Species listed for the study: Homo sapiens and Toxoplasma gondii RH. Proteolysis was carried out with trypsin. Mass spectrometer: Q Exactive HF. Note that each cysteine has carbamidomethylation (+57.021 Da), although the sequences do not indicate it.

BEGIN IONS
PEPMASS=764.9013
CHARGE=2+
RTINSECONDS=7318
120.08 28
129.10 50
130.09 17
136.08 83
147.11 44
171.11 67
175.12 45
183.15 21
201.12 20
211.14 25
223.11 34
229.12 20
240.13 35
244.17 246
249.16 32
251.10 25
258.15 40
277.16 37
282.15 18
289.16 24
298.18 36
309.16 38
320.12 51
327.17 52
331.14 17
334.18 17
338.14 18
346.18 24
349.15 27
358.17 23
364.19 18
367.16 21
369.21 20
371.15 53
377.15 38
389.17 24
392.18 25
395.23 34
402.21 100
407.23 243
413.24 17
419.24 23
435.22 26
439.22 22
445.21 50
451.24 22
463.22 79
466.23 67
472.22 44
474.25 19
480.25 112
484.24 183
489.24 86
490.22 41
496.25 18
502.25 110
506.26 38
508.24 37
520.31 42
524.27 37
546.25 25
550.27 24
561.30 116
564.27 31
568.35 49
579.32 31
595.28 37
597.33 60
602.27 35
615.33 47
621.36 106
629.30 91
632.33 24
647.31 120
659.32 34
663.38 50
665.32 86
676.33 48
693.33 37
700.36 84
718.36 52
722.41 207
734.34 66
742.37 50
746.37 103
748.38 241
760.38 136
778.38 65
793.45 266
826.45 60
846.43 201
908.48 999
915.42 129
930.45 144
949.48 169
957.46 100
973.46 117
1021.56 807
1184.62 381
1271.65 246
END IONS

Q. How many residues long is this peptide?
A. It has 14 residues.

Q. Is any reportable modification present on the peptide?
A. No.

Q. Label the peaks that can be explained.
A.
y1	147.11
y2	244.17
y3	407.23
y4	520.31
y5	621.36
y6	722.41
y7	793.45
y8	908.48
y9	1021.56
y10	1184.62
y11	1271.65
b2	171.11
b3	258.15
b5	508.24
y1-18	129.10
y1-17	130.09
b3-18	240.13
b4-18	327.17
a5	480.25
internal LD-28	201.12
internal SY-28	223.11
internal LD	229.12
internal YL-28	249.16
internal SY	251.10
internal YL	277.16
internal SSY-18	320.12
internal SSY	338.14
internal SYL-18	346.18
internal SYL	364.19
internal YLD	392.18
internal YLDA	463.22
imm(Y)	136.08

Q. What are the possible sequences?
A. LGSSYLDATTLYPK
Conf.: 99%

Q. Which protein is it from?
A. Putative RER1 protein (BN1205_084610, B9PTC2, Toxoplasma gondii), residues 27 to 40.

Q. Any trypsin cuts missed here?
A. Missed cleavages: none.

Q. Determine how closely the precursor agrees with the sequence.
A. Calculated m/z: 764.8983; error: +3.9 ppm.

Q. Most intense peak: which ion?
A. m/z 908.48 is y8: the last 8 residues (DATTLYPK), charge 1+.